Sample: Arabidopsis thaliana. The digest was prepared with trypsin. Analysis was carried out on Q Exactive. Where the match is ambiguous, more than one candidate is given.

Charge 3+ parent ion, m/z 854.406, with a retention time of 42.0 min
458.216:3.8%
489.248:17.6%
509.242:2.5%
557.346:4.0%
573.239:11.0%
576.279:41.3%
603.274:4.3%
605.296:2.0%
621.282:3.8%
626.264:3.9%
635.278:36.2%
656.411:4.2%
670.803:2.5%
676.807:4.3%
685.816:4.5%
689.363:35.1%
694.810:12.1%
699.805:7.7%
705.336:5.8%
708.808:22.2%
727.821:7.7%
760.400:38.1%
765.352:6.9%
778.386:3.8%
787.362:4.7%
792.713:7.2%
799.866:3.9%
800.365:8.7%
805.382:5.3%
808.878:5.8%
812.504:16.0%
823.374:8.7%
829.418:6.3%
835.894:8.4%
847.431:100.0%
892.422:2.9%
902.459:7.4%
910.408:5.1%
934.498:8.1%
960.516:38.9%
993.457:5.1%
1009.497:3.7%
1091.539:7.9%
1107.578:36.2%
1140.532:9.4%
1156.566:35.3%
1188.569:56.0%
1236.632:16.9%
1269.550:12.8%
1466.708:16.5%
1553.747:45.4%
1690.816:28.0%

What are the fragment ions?
489.25  y5
576.28  y6
689.36  y7
760.40  y8
847.43  y9
960.52  y10
1107.58  y11
1236.63  y12
1466.71  y14
1553.75  y15
1690.82  y16
902.46  y17^2
1009.50  y19^2
1188.57  y22^2
792.71  y22^3
727.82  b13^2
993.46  b18^2
829.42  y9-18
1156.57  y22-64^2
626.26  b6-17
892.42  b16-18^2
573.24  PNM(+15.99)VD internal

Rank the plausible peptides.
NAPNM(+15.99)VDIHSTEEFLSALSGAGER, probability 0.99